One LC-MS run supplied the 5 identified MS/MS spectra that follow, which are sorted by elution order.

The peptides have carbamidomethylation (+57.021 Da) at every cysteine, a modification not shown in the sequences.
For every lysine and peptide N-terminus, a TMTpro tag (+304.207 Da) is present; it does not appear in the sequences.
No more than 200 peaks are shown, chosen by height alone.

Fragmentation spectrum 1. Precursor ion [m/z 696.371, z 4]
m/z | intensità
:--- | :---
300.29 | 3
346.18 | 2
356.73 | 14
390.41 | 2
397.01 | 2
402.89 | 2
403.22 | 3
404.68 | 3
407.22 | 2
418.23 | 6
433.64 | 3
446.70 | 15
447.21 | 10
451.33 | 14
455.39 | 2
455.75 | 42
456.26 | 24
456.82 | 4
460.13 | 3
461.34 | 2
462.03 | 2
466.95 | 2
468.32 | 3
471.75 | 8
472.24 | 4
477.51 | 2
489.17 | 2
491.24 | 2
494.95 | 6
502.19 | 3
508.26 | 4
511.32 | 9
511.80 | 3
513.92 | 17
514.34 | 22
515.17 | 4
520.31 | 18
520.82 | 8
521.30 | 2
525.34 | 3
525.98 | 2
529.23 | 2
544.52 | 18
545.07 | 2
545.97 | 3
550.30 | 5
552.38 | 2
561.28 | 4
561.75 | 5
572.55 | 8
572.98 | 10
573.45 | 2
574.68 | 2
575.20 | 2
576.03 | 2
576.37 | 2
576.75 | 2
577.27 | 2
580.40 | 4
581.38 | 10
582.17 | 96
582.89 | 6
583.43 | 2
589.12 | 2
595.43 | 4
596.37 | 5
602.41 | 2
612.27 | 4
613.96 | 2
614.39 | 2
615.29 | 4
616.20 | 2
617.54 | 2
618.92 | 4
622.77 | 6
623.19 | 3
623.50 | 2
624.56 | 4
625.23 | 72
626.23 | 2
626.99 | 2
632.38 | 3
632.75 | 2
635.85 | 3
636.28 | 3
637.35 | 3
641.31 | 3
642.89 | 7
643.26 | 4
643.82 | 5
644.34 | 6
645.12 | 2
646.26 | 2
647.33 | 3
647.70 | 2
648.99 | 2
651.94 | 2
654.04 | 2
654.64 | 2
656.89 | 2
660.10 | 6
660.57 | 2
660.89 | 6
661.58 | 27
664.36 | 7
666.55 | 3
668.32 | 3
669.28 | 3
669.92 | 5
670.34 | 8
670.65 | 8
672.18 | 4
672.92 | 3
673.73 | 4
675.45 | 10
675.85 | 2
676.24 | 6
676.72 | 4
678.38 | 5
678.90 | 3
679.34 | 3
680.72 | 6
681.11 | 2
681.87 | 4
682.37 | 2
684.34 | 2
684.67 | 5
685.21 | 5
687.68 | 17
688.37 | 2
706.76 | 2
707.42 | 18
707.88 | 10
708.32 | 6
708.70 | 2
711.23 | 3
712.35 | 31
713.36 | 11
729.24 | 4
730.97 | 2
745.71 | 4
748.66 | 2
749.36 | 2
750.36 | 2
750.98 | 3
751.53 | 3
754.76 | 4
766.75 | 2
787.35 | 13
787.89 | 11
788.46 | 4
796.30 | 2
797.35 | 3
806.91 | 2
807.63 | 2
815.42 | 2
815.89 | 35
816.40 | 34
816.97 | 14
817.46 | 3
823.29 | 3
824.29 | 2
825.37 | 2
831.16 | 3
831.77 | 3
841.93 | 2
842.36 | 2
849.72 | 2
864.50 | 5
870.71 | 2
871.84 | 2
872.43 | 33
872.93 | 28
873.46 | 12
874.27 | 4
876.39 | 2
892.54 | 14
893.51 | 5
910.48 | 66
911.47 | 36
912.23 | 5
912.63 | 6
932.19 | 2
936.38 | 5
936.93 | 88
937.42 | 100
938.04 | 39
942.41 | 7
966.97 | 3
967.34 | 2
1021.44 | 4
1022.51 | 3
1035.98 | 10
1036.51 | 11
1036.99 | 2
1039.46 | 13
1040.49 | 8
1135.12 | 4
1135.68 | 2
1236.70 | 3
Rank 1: AKLEAYECGIEPTPTPAGGGR
ID confidence: 99%
Intensity explained: 31%; From protein: NADH-quinone oxidoreductase subunit A (nuoA, A0A291QE64); Measured neutral mass: 2781.455 Da
Assigned peaks:
b11^2+ 937.42
y10 910.48
y10^2+ 455.75
y10 isotope 911.47
b9^2+ 815.89
b10^2+ 872.43
y8 712.35
y6 514.34
y11^2+ 520.31
b7^2+ 707.42
y10-18^2+ 446.70
y8^2+ 356.73
b8^2+ 787.35
y11 1039.46
y8 isotope 713.36
b13^2+ 1036.51
y11-18^2+ 511.32
y11 isotope 1040.49
y7 615.29
y6 isotope 515.17

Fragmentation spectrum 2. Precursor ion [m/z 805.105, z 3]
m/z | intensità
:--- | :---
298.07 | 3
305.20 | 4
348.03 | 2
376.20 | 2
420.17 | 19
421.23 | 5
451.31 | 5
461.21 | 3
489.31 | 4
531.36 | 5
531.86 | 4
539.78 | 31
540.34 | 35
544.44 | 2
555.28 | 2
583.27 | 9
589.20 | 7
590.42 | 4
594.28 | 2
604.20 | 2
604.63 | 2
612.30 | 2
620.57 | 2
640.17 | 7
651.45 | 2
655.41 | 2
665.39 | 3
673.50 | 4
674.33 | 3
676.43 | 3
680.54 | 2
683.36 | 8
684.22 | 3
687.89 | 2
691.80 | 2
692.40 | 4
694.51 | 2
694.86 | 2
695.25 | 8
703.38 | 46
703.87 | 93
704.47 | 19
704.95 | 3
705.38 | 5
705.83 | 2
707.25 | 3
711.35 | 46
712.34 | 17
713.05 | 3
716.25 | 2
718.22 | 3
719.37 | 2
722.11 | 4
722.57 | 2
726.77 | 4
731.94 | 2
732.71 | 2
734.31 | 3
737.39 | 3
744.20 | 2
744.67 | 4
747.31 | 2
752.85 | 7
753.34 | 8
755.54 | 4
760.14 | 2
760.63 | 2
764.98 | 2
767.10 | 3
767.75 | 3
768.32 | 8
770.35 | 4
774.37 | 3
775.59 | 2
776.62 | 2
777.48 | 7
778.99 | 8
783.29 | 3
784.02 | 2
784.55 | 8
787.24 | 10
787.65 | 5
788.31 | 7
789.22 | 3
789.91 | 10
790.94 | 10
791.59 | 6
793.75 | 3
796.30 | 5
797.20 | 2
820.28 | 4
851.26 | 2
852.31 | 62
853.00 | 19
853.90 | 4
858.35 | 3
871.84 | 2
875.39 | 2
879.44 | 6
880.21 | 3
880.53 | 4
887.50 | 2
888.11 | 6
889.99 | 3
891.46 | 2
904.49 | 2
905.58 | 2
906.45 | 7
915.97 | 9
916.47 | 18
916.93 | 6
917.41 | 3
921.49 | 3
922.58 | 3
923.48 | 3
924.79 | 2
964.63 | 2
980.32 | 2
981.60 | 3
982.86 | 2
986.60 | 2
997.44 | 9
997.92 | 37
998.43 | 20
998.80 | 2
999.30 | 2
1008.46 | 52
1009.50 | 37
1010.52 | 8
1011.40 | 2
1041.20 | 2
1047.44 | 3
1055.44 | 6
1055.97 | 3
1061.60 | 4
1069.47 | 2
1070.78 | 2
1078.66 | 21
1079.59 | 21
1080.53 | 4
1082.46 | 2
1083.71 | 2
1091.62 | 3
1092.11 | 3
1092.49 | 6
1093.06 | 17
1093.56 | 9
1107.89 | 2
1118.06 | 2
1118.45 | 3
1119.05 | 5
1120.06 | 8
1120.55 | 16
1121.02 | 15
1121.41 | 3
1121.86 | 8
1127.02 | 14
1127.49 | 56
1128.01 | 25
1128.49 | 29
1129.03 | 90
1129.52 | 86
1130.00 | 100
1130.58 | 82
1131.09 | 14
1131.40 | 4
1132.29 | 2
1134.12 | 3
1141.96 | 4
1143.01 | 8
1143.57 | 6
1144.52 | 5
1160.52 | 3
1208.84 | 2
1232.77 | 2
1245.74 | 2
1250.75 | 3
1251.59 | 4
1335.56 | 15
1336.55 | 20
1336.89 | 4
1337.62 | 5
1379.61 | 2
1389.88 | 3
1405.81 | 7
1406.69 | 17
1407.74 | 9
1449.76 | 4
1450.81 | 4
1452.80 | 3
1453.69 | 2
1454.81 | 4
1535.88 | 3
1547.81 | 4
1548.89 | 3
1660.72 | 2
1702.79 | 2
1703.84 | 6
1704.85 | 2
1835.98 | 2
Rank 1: DYGAPAEPTEPNLFKR
ID confidence: 99%
Intensity explained: 28%; From protein: Aminopeptidase N (KY5_1178, A0A291Q3X4); Measured neutral mass: 2412.293 Da
Assigned peaks:
y9^2+ 703.87
y12^2+ 852.31
b7 1008.46
b4 711.35
y15^2+ 997.92
b7 isotope 1009.50
y6^2+ 539.78
y6 1078.66
b1 420.17
y14^2+ 916.47
b4 isotope 712.34
b15^2+ 1120.55
b10 1335.56
b2 583.27
a4 683.36
y10^2+ 768.32
y9 1405.81
b6 879.44
b1 isotope 421.23
y5 981.60
a2 555.28

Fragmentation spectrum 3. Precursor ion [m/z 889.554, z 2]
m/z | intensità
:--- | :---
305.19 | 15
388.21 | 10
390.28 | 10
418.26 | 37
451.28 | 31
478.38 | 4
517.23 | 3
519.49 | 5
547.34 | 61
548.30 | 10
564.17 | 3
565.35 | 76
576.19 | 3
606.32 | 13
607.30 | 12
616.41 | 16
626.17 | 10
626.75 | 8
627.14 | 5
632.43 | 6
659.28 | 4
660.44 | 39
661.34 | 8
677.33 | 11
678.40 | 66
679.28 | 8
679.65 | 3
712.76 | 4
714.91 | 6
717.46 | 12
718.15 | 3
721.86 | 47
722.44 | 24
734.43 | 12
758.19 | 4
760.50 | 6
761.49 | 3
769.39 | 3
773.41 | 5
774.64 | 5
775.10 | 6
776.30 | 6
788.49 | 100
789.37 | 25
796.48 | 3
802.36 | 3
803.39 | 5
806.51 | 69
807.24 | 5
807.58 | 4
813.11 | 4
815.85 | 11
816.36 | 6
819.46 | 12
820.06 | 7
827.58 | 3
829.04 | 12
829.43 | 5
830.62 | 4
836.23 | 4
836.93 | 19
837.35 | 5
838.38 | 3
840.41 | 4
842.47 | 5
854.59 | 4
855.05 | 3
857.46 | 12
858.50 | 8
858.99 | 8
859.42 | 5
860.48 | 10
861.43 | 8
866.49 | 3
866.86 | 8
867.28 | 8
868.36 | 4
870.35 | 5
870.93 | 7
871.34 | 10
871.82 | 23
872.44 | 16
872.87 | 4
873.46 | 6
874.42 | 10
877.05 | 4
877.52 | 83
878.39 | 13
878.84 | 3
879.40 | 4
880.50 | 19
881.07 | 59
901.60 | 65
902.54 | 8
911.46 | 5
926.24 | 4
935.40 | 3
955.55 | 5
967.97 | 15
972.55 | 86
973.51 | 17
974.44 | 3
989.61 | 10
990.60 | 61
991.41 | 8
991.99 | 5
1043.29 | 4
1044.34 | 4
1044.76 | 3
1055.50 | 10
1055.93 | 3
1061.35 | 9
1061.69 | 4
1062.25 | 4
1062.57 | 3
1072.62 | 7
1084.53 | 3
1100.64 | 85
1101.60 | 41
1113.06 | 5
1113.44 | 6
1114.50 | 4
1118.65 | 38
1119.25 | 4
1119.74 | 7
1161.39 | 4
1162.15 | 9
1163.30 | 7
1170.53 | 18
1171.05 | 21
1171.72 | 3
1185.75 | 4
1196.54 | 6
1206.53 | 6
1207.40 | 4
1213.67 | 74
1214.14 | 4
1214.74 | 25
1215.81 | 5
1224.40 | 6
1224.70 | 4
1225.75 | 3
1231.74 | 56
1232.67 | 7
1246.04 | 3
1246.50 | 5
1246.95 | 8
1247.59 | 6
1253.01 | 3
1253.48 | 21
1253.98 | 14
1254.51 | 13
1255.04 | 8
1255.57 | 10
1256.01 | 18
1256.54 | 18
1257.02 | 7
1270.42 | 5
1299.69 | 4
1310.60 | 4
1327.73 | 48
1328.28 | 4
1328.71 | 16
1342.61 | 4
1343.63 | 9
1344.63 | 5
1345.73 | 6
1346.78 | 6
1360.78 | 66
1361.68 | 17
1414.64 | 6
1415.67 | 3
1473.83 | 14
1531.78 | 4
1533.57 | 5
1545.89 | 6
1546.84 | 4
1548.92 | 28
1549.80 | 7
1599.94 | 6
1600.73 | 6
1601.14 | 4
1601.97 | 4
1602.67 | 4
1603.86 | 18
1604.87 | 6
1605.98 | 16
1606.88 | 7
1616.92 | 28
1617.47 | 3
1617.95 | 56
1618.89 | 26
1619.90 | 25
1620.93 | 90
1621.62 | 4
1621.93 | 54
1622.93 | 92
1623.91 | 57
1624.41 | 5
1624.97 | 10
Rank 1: LELQLAQLNK
ID confidence: 99%
Intensity explained: 45%; From protein: PspA/IM30 family protein (KY5_2152c, A0A291Q5U6); Measured neutral mass: 1777.093 Da
Assigned peaks:
b4 788.49
b6 972.55
b7 1100.64
y5 877.52
y2 565.35
b8 1213.67
y4 806.51
y3 678.40
y9 1360.78
b5 901.60
y6 990.60
b2 547.34
y8 1231.74
b9 1327.73
b7 isotope 1101.60
b3 660.44
y7 1118.65
b1 418.26
y1 451.28
b4 isotope 789.37
p-18^2+ 880.50
b6 isotope 973.51
y9 isotope 1361.68
y8^2+ 616.41
y5 isotope 878.39
a1 390.28
y5-17 860.48
y6 isotope 991.41
b3 isotope 661.34
y3 isotope 679.28
b5 isotope 902.54
y8 isotope 1232.67
a4 760.50
a3 632.43
b6-17 955.55

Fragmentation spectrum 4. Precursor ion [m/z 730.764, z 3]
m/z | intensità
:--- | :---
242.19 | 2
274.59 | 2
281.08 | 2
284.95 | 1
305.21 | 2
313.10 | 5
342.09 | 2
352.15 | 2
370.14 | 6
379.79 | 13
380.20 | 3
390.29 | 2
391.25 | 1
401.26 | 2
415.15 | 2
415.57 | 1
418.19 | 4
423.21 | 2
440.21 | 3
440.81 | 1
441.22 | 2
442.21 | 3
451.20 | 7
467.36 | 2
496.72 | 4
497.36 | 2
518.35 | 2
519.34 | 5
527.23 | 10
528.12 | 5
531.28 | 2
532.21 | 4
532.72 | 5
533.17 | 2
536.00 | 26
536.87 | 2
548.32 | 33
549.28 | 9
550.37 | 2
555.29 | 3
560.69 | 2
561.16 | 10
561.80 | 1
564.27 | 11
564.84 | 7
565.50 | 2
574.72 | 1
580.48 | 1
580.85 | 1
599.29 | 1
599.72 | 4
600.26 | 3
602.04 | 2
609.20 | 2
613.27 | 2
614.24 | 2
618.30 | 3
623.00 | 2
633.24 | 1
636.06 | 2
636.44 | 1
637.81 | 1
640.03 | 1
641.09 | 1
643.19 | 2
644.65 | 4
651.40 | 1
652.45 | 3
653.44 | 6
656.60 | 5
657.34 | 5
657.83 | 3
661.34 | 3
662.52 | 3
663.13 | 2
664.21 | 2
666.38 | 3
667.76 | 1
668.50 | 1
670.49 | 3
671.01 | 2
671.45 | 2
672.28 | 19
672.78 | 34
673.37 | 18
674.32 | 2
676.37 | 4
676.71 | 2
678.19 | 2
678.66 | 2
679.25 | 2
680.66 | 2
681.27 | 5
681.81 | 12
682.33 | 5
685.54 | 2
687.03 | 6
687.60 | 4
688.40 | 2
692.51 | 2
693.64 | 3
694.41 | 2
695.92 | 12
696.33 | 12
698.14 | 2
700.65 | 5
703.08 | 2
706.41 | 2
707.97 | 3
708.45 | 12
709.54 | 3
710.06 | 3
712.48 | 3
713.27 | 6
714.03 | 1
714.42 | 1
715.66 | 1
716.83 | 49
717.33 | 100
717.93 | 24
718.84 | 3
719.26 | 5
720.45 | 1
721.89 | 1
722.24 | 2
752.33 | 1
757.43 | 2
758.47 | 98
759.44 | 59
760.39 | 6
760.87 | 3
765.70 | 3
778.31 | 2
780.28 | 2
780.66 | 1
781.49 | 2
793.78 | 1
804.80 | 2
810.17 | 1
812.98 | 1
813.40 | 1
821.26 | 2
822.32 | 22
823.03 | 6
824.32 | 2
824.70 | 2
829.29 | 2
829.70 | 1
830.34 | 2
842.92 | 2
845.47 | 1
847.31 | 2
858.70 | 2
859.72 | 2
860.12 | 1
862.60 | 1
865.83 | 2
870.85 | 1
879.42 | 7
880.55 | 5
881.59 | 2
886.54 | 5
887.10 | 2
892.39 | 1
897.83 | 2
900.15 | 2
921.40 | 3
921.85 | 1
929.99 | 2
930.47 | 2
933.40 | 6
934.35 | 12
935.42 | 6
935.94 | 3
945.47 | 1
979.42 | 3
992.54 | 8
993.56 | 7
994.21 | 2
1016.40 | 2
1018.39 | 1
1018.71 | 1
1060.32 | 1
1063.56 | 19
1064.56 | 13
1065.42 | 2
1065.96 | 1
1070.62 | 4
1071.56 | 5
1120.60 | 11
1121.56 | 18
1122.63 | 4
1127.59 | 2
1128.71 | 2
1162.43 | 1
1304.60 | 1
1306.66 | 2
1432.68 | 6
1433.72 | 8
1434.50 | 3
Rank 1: DFNVVLAGPSGAPLPK
ID confidence: 99%
Intensity explained: 45%; From protein: non-specific serine/threonine protein kinase (KY5_8007c, A0A291QNH2); Measured neutral mass: 2189.270 Da
Assigned peaks:
b12^2+ 717.33
y4 758.47
y4 isotope 759.44
y2 548.32
y8^2+ 536.00
b14^2+ 822.32
b11-18^2+ 672.28
b7 1063.56
y4^2+ 379.79
b7 isotope 1064.56
b11^2+ 681.81
b8 1120.60
y9^2+ 564.27
y8-17^2+ or y8-18^2+ 527.23
b8^2+ 561.16
b6 992.54
y1 451.20
b5 879.42
b12 1432.68
b3 681.27
y6 886.54
y8 1070.62
y3 661.34

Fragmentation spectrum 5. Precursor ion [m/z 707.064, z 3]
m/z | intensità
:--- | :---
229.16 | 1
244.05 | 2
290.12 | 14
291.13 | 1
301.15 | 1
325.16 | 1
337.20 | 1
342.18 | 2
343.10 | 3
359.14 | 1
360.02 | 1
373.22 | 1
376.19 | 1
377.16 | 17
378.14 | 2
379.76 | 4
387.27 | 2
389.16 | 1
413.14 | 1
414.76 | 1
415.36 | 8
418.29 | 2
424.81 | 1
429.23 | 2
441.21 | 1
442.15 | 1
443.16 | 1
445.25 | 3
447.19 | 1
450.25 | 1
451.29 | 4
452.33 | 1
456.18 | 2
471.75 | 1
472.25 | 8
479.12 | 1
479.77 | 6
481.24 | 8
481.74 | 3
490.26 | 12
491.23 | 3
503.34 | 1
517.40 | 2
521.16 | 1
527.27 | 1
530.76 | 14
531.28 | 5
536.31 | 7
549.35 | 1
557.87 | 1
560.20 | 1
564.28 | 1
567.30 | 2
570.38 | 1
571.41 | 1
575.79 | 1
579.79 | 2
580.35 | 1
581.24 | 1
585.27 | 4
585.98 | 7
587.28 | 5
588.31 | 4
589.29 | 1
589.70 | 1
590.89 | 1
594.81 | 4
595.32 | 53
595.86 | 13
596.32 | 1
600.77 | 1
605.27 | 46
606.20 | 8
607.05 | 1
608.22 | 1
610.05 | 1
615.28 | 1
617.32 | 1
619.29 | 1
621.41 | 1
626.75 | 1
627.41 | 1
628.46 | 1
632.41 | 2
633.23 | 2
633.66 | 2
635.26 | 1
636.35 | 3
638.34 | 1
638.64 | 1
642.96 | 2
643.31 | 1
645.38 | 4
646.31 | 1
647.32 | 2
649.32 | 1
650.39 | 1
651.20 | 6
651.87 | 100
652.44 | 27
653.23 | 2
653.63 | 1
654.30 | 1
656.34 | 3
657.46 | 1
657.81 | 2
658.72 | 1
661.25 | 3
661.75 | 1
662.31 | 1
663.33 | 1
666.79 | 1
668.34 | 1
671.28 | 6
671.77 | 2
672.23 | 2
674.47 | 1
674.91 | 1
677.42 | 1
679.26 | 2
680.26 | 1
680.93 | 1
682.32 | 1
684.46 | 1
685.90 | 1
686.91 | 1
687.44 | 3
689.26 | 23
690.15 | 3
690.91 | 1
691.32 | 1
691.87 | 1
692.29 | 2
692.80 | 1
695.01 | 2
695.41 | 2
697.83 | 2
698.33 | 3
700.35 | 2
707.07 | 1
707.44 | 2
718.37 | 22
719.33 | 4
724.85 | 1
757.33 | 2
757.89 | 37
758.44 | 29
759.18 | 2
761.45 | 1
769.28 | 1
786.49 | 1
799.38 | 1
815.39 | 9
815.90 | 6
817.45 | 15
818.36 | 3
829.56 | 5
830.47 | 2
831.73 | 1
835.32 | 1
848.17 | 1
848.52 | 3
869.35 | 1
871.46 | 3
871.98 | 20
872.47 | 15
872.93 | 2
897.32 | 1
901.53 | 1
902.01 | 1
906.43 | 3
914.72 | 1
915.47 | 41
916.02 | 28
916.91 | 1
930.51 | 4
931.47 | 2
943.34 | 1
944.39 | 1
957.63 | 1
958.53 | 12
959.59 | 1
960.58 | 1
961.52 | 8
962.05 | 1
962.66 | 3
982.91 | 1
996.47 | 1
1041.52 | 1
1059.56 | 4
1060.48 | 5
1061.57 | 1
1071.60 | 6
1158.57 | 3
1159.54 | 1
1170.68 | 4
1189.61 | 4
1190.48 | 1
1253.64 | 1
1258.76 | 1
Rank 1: VVEDTIVELVLDLSDR
ID confidence: 99%
Intensity explained: 53%; Measured neutral mass: 2118.170 Da
Assigned peaks:
b9^2+ 651.87
b8^2+ 595.32
y5 605.27
b14^2+ 915.47
b11^2+ 757.89
y6 718.37
b13^2+ 871.98
y3 377.16
y7 817.45
y9^2+ or b7^2+ 530.76
y2 290.12
y4 490.26
b12^2+ 815.39
b6^2+ 481.24
b6 961.52
y4-18 472.25
y5 isotope 606.20
y5-18 587.28
y6 isotope 719.33
y9 1059.56
b8 1189.61
y8 930.51
y11^2+ 636.35
b5 848.52
y7 isotope 818.36
y4 isotope 491.23
y10 1158.57
y3 isotope 378.14
y6-18 700.35
y10^2+ 579.79
y8 isotope 931.47
y10 isotope 1159.54
b8 isotope 1190.48

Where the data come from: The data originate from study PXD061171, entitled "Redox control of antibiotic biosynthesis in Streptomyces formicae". The sample material stems from Streptomyces formicae. Experimental condition: material: whole-cell biomass; medium: SFM agar; time: 5 days growth. Digestion: trypsin. Mass spectrometer: Orbitrap Eclipse. Fragmentation method: CID. Expect fragment mass errors of up to 0.5 m/z.